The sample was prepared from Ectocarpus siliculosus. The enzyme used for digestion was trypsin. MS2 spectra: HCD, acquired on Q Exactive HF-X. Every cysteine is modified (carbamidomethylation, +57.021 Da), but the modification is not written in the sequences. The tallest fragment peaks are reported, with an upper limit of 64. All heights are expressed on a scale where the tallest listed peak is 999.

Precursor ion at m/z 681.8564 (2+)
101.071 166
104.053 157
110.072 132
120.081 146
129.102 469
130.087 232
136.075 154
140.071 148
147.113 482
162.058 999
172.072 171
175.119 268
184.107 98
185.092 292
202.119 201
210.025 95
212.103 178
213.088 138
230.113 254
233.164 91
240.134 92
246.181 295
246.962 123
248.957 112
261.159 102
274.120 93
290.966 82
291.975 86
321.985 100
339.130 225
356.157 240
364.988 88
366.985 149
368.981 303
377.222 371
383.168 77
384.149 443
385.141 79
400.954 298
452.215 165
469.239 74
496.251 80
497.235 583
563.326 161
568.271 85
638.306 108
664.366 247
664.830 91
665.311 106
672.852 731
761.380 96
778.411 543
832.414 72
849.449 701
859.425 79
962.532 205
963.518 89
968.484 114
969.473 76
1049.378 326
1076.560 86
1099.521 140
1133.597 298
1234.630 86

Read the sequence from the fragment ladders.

The neutral mass is 1361.698 Da for the 2+ precursor at m/z 681.8564.

The y ladder begins at 19.018 (water plus a proton) and is read from the C-terminus:
y1 147.113: +128.095 = K
y2 246.181: +99.068 = V
y3 377.222: +131.041 = M
y5 563.326: +186.104 = a gap (could be S + V, in either order)
y6 664.366: +101.040 = T
y7 778.411: +114.045 = N
y8 849.449: +71.038 = A
y9 962.532: +113.083 = L/I
y11 1133.597: +171.065 = a gap (could be G + N, in either order)
y12 1234.630: +101.033 = T
The gap from the last y ion to the whole peptide (MH+) is 128.08, which corresponds to Q

Reading, N- to C-terminus: QT[171.065]LANT[186.104]MVK (unresolved stretches are given as masses). Read L as L or I.

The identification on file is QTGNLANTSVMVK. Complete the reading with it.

GN weighs 171.064, for the gap of 171.065.
SV weighs 186.100, for the gap of 186.104.
Calculated mass 1361.697 Da; observed 1361.698 Da.

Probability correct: 0.99
Interpreted peaks: a1 101.071; immonium M 104.053; y1-18 129.102; y1-17 130.087; y1 147.113; int(GN) 172.072; a2 202.119; b2-18 212.103; b2-17 213.088; b2 230.113; y2 246.181; y3 377.222; b4-18 383.168; b4-17 384.149; b5-18 496.251; b5-17 497.235; y5 563.326; b6-17 568.271; y6 664.366; precursor-18^2+ 672.852; y7-17 761.380; y7 778.411; y8-17 832.414; y8 849.449; y9 962.532; b10-18 968.484; b10-17 969.473; b11-18 1099.521; y11 1133.597; y12 1234.630